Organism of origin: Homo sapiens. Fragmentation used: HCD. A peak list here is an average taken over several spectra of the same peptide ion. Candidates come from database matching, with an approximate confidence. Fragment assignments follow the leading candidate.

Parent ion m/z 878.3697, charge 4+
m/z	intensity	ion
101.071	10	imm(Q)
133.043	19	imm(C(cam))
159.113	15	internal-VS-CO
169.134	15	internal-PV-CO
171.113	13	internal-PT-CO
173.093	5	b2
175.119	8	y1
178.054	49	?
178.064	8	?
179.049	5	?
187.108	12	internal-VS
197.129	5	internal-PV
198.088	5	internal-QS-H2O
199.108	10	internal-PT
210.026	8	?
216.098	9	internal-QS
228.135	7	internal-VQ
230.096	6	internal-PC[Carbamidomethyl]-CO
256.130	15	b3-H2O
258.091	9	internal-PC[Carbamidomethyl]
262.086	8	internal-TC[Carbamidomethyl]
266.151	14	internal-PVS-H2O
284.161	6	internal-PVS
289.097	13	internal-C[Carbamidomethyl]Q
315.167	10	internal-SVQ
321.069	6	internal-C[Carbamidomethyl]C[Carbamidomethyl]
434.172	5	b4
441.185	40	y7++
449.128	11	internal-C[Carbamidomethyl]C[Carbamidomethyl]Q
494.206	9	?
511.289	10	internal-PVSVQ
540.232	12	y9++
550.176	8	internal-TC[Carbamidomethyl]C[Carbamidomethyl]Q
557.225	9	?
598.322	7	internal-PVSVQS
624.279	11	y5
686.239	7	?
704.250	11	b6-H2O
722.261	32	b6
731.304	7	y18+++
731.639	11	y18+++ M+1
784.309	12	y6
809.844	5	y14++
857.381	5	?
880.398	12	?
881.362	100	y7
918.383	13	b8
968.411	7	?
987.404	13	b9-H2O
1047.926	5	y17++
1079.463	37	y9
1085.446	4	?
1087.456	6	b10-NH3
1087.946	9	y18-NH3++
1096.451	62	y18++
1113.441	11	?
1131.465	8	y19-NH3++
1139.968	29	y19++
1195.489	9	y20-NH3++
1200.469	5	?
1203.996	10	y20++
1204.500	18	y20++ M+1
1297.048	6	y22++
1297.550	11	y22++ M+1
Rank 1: ATTC[Carbamidomethyl]C[Carbamidomethyl]QPVSVQSPC[Carbamidomethyl]C[Carbamidomethyl]RPPC[Carbamidomethyl]GQPTPC[Carbamidomethyl]STTC[Carbamidomethyl]R
P(correct): 90%
Alternatives: none in contention
PTMs: carbamidomethylation on C4, carbamidomethylation on C5, carbamidomethylation on C14, carbamidomethylation on C15, carbamidomethylation on C19, carbamidomethylation on C25 and carbamidomethylation on C29 | Chemical formula: C136H224N46O49S7 | Backbone bonds with an ion: 14 of 29 | Order not shown by the fragments: A1-T2, T3-C4, C5-Q6, P7-V8, S9-V10, C14-R16, P17-Q21, P22-T23, S26-C29